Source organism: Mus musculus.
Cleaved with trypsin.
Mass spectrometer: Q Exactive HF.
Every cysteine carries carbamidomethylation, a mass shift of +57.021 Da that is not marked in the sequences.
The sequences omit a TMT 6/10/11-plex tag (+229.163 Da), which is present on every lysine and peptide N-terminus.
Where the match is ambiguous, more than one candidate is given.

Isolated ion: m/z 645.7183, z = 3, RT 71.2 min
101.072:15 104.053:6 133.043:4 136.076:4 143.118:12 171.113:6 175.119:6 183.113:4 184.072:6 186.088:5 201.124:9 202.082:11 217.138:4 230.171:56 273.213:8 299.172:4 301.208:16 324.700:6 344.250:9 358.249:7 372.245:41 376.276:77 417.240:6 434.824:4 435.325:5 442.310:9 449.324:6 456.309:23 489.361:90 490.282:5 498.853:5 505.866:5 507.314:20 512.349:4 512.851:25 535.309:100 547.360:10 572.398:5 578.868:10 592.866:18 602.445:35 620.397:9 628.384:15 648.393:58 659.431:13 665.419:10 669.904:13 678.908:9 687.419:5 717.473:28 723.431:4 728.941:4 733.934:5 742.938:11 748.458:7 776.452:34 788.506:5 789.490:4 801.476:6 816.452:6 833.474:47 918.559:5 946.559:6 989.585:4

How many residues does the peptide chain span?
The peptide is 14 residues long.

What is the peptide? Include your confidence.
AAYLQGLNSADLLK [0.99]

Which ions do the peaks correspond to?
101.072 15 immonium Q
104.053 6 ?
133.043 4 ?
136.076 4 immonium Y
143.118 12 int GL-CO
171.113 6 int GL
175.119 6 ?
183.113 4 ?
184.072 6 int NS-H2O
186.088 5 int QG
201.124 9 ?
202.082 11 int NS
217.138 4 ?
230.171 56 cleaved tag
273.213 8 a1
299.172 4 int LQG
301.208 16 b1
324.700 6 ?
344.250 9 a2
358.249 7 ?
372.245 41 b2
376.276 77 y1
417.240 6 ?
434.824 4 ?
435.325 5 ?
442.310 9 ?
449.324 6 ?
456.309 23 ?
489.361 90 y2
490.282 5 ?
498.853 5 ?
505.866 5 ?
507.314 20 a3
512.349 4 ?
512.851 25 ?
535.309 100 b3
547.360 10 ?
572.398 5 ?
578.868 10 ?
592.866 18 ?
602.445 35 y3
620.397 9 a4
628.384 15 ?
648.393 58 b4
659.431 13 ?
665.419 10 ?
669.904 13 ?
678.908 9 ?
687.419 5 ?
717.473 28 y4
723.431 4 ?
728.941 4 ?
733.934 5 ?
742.938 11 ?
748.458 7 a5
776.452 34 b5
788.506 5 y5
789.490 4 ?
801.476 6 ?
816.452 6 b6-NH3
833.474 47 b6
918.559 5 a7
946.559 6 b7
989.585 4 y7

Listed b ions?
b1, b2, b3, b4, b5, b6 and b7.

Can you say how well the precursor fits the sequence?
The deviation from the calculated m/z of 645.7154 is +4.5 ppm.

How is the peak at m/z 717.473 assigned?
m/z 717.473: y4, the last 4 residues (DLLK), charge 1+.